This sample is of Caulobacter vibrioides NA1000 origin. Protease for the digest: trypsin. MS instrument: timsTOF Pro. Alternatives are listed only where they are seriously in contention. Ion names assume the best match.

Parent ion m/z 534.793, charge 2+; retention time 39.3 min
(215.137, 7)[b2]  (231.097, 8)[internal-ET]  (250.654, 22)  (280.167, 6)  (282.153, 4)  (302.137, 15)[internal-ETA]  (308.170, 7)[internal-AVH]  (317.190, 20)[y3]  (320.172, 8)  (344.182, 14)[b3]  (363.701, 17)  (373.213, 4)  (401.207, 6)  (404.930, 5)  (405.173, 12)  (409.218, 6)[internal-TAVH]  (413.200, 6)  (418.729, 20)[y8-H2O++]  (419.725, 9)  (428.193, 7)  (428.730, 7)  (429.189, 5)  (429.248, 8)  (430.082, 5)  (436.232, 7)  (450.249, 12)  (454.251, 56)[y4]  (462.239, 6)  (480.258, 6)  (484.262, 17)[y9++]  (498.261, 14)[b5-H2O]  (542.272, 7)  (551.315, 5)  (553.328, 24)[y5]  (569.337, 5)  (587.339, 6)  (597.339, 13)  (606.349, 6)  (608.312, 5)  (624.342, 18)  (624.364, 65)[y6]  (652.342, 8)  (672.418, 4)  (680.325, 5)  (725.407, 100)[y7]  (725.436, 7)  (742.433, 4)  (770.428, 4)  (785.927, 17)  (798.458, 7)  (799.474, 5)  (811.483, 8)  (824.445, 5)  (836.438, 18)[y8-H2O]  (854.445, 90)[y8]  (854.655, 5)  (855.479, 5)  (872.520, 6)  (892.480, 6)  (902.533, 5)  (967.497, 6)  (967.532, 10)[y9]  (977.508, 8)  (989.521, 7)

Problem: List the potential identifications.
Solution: TLETAVHAAR
Chance of being right: 0.99